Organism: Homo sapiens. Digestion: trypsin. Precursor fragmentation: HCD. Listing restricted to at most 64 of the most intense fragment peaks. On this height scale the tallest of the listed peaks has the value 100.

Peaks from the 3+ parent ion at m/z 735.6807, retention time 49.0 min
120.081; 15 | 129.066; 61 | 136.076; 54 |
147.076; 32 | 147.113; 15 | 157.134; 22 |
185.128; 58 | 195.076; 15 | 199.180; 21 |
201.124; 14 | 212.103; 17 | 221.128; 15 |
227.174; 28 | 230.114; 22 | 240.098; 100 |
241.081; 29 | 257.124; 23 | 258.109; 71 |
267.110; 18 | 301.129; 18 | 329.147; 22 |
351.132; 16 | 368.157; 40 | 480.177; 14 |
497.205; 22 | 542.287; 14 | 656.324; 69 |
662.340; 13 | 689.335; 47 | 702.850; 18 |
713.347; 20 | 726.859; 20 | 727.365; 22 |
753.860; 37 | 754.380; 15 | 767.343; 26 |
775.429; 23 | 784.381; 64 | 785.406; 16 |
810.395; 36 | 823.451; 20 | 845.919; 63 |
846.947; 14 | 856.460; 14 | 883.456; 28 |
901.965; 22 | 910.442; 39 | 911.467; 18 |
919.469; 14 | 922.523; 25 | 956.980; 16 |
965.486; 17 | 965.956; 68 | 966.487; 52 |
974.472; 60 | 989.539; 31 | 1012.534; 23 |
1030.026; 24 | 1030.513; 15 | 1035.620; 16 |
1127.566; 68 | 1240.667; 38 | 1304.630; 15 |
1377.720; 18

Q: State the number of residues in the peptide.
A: 18 residues long.

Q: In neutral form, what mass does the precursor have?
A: It is 2204.020 Da, since (m/z − 1.00728) × 3 gives that value.

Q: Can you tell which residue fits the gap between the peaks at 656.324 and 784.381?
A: Here the gap is 128.057, a match for glutamine (Q) with its residue mass of 128.059.

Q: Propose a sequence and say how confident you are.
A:
1. EQQEAIEHIDEVQNEIDR[Label:13C(6)15N(4)] (0.99)

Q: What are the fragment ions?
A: 240.098: b2-H2O, 258.109: b2, 656.324: y5, 965.956: y16-NH3(2+), 784.381: y6, 845.919: y14(2+), 974.472: y16(2+), 185.128: y1, 689.335: y11(2+), 368.157: b3-H2O, 910.442: y15(2+), 753.860: y12(2+), 810.395: y13(2+), 241.081: b2-NH3, 883.456: y7, 257.124: int QQ, 329.147: int QEA, 230.114: a2, 497.205: b4-H2O, 267.110: int EH, 542.287: y4

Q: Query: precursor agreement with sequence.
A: With a calculated m/z of 735.6813, the error comes to -0.8 ppm.

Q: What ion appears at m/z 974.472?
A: m/z 974.472: y16(2+), the last 16 residues (QEAIEHIDEVQNEIDR), charge 2+.

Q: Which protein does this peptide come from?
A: Protein SET (SET, Q01105), residues 40 to 57 (shared; other genes: 1).